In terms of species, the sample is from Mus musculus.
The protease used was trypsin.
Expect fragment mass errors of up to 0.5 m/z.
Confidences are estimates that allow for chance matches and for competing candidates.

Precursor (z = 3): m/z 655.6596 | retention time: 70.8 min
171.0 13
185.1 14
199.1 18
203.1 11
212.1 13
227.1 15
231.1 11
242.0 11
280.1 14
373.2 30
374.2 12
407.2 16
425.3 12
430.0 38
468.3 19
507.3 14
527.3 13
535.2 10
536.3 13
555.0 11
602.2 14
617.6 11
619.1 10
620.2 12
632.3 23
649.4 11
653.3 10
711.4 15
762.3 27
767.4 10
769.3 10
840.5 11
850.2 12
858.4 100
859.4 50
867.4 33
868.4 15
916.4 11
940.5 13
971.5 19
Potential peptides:
  DDTKC[Carbamidomethyl]FVKLPEGTTPEK | highly likely, 90%
Elemental formula: C85H137N21O30S
Intensity explained: 46%
Cleavages seen: 7 of 16
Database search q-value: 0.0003
From protein: Serotransferrin (Tf, Q921I1)
Position in protein: 651-667
Observed mass: 1963.957 Da
Order not shown by the fragments: D2-C5, V7-K8, P10-E11, G12-T14, P15-K17
Assigned peaks:
- 203.1: a2
- 231.1: b2 or b4(2+)
- 373.2: y3
- 430.0: y8(2+)
- 602.2: b5-H2O
- 617.6: y16(3+)
- 620.2: b5
- 632.3: y6
- 767.4: b6
- 858.4: y8
- 859.4: y8 13C
- 971.5: y9